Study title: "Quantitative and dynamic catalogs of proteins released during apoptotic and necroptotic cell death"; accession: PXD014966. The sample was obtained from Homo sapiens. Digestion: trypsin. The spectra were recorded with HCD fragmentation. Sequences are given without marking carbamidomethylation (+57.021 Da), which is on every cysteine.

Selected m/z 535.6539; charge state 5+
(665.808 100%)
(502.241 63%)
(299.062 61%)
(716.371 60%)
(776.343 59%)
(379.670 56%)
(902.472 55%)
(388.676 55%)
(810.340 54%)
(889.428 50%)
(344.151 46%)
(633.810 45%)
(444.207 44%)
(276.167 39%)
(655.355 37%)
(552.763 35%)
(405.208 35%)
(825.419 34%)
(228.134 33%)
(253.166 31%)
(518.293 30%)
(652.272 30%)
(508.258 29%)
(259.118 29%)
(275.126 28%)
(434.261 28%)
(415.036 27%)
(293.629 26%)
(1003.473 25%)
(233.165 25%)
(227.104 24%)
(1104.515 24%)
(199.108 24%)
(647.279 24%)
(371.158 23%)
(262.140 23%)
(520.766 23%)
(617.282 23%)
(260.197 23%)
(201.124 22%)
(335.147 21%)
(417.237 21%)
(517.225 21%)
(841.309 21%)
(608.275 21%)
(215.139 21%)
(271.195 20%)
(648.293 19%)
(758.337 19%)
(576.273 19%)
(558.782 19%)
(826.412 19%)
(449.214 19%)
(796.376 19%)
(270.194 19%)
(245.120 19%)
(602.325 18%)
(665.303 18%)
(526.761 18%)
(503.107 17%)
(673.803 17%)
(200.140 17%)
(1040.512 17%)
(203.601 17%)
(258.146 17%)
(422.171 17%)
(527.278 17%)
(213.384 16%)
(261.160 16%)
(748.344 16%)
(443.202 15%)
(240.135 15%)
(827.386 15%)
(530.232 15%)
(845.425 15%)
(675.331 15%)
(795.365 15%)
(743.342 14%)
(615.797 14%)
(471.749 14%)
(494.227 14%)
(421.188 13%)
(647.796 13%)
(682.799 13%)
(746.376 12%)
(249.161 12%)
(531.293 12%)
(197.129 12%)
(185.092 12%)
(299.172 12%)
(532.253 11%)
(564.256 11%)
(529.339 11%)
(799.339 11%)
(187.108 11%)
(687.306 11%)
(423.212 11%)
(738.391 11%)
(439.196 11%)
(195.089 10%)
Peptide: HHNQSTAINLNNPESQSM(+15.99)HLETR
P(correct): 0.99
Also possible: n/a
Calculated mass: 2673.2314 Da
Mass error: +0.7 ppm
Explained intensity: 44%
Bonds covered: 15 of 22
Protein: Eukaryotic translation initiation factor 3 subunit A (EIF3A, Q14152)
Protein positions: 211-233
Species: Homo sapiens
Neutral mass: 2673.233 Da
Explained peaks: {"195.09": "b3++", "259.12": "b4++", "275.13": "b2", "276.17": "y2", "293.63": "b5-H2O++", "299.17": "int. AIN", "344.15": "b6-H2O++", "371.16": "b3-H2O", "379.67": "b7-H2O++", "388.68": "b7++", "405.21": "y3", "444.21": "y11+++", "502.24": "b9++", "517.23": "b4", "518.29": "y4", "532.25": "precursor-NH3^5", "552.76": "y9++", "558.78": "b10++", "608.28": "y10-H2O++", "615.80": "b11++", "617.28": "y10++", "633.81": "y11-CH4SO++", "655.36": "y5", "665.81": "y11++", "738.39": "y6-CH4SO", "758.34": "b7-H2O", "776.34": "b7", "825.42": "y7-CH4SO", "827.39": "y14-H2O++", "889.43": "b8", "1003.47": "b9", "1040.51": "y9-CH4SO", "1104.52": "y9"}